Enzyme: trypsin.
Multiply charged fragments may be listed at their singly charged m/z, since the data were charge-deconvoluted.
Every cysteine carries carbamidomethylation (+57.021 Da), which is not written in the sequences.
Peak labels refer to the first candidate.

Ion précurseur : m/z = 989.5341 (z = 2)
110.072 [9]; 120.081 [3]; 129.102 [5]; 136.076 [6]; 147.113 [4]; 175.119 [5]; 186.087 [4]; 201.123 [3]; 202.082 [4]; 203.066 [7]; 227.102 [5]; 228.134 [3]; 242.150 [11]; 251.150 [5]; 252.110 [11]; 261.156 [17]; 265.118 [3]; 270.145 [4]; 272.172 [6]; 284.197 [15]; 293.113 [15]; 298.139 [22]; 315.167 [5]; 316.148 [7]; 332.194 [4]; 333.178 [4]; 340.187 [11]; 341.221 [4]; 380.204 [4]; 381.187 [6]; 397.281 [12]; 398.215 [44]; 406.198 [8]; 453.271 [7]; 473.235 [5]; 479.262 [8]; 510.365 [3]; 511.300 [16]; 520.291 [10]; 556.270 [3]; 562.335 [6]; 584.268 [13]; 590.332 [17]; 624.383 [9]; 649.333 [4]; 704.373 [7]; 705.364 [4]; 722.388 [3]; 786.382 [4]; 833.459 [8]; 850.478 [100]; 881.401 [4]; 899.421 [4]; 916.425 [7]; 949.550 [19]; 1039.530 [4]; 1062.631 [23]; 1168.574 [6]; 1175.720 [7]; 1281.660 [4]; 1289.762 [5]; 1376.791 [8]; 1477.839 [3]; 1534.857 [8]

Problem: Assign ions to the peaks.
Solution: 147.11 -> y1 +K, 261.16 -> y2 +N, 398.22 -> y3 +H, 511.30 -> y4 +I, 624.38 -> y5 +I, 850.48 -> y7 +PE, 949.55 -> y8 +V, 1062.63 -> y9 +L, 1175.72 -> y10 +I, 1289.76 -> y11 +N, 1376.79 -> y12 +S, 1477.84 -> y13 +T, 1534.86 -> y14 +G, 203.07 -> b2 +DS, 316.15 -> b3 +L, 129.10 -> y1-H2O, 380.20 -> y3-H2O, 381.19 -> y3-NH3, 833.46 -> y7-NH3, 298.14 -> b3-H2O, 584.27 -> b6-H2O, 186.09 -> int(QG), 201.12 -> int(SL), 202.08 -> int(SN), 227.10 -> int(PE), 228.13 -> int(NI), 242.15 -> int(LQ), 251.15 -> int(IH), 252.11 -> int(HN), 315.17 -> int(SNI), 340.19 -> int(PEI), 341.22 -> int(NIL), 453.27 -> int(PEII), 590.33 -> int(PEIIH), 704.37 -> int(PEIIHN), 110.07 -> immonium H

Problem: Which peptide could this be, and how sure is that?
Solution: DSLQGTSNILVPEIIHNK 99%

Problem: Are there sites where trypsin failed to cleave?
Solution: No.

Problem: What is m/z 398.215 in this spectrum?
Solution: At m/z 398.215: y3, corresponding to the last 3 residues (HNK), charge 1+.